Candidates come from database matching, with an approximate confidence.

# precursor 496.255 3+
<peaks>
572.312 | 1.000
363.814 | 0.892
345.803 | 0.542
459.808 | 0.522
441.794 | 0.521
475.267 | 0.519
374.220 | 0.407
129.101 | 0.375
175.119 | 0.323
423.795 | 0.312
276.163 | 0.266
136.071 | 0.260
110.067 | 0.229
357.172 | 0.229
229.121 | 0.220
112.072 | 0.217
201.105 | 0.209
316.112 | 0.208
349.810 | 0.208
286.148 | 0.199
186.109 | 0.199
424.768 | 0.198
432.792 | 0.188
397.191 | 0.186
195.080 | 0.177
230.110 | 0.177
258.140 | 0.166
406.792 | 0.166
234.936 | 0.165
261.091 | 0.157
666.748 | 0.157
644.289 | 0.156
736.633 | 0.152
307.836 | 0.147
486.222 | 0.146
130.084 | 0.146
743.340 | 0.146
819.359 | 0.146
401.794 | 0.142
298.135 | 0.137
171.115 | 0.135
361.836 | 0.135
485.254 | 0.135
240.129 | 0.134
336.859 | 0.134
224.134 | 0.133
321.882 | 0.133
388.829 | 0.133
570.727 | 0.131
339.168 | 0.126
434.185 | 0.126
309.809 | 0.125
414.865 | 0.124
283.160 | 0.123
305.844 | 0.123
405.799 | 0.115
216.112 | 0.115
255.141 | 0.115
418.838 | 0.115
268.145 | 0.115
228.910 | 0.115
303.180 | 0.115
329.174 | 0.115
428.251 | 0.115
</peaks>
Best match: VEKAEADATPTAGAR, 0.99
Modifications: none; Explained intensity: 21%; Backbone bonds with an ion: 7 of 14; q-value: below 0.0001; Taxon: Corynebacterium glutamicum; Measured neutral mass: 1485.743 Da; Stretches of unproven order: V1-E2, K3-A4, E5-T9, G13-A14
Peak identities:
| m/z | ion |
|---|---|
| 175.119 | y1+ |
| 229.121 | b2+ |
| 286.148 | y3-NH3+ |
| 303.180 | y3+ |
| 374.220 | y4+ |
| 428.251 | b4+ |
| 475.267 | y5+ |
| 572.312 | y6+ |

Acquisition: The biological source of the sample is Corynebacterium glutamicum ATCC 13032. The sample: strain: ATCC 13032; genotype: wild type; material: cells; medium: glucose minimal medium; time: late exponential phase; treatment: regular iron; dose: 36 µM iron. Enzymatic digestion was performed using trypsin. Acquisition was done on TripleTOF 6600.